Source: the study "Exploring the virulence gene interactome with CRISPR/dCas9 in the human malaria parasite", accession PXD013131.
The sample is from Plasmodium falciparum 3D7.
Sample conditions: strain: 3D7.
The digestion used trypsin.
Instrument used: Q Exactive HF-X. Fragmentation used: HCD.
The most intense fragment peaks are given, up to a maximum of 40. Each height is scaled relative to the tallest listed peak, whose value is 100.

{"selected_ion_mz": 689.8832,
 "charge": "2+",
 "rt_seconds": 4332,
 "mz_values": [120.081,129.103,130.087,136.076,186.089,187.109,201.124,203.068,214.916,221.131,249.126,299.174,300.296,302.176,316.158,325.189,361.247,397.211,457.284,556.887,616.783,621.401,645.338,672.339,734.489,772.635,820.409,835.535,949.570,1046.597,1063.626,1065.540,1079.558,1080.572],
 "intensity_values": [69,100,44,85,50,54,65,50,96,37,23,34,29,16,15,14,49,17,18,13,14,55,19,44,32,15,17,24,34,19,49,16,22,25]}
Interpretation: SDINNTIFITLK
ID confidence: almost certain
Mods: none
Calculated mass: 1377.7504 Da
Mass error: +1.1 ppm
Explained intensity: 41%
Backbone bonds with an ion: 7 of 11
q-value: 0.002
Protein match: Uncharacterized protein (PF3D7_0706500, C0H4L6)
Residues: 955-966
Taxon: Plasmodium falciparum
Peaks accounted for:
361.247: y3
621.401: y5
734.489: y6
835.535: y7
949.570: y8
1063.626: y9
203.068: b2
129.103: y1-H2O
130.087: y1-NH3
1046.597: y9-NH3
120.081: immonium F